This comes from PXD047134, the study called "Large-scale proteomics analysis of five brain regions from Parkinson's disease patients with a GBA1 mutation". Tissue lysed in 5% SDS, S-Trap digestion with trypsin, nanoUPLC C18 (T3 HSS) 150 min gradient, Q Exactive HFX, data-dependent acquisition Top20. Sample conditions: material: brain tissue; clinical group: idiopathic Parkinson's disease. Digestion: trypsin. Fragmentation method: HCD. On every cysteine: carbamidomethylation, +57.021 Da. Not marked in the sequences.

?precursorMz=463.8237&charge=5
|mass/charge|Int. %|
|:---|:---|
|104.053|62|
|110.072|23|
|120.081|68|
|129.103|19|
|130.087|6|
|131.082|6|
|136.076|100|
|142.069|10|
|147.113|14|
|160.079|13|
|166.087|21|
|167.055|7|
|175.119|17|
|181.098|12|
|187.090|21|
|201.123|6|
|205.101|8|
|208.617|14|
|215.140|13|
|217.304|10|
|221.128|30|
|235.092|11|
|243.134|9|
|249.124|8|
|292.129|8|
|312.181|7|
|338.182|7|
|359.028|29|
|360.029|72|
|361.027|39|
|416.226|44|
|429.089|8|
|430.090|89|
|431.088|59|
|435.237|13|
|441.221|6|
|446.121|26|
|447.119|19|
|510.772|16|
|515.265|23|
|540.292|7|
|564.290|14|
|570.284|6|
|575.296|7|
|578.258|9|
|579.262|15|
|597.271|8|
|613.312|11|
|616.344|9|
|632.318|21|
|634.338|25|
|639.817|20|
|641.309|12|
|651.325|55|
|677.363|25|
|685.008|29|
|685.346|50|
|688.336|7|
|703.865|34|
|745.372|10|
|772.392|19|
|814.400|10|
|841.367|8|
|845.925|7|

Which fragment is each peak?
175.119 [y1+ +R] | 338.182 [y2+ +Y] | 435.237 [y3+ +P] | 510.772 [y8++] | 575.296 [y9++ +E] | 639.817 [y10++ +E] | 703.865 [y11++ +K] | 772.392 [y12++ +H] | 515.265 [y12+++] | 845.925 [y13++ +F] | 564.290 [y13+++] | 613.312 [y14+++ +F] | 632.318 [y15+++ +G] | 651.325 [y16+++ +G] | 685.008 [y17+++ +T] | 235.092 [a2+] | 104.053 [immonium M] | 110.072 [immonium H] | 120.081 [immonium F] | 136.076 [immonium Y] | 685.346 [y17+++ isotope]

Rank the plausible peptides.
MMTGGFFHKEEFRPNAPYR
Probability: 99%

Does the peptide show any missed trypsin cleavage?
Missed cleavage count: 1; located after K9.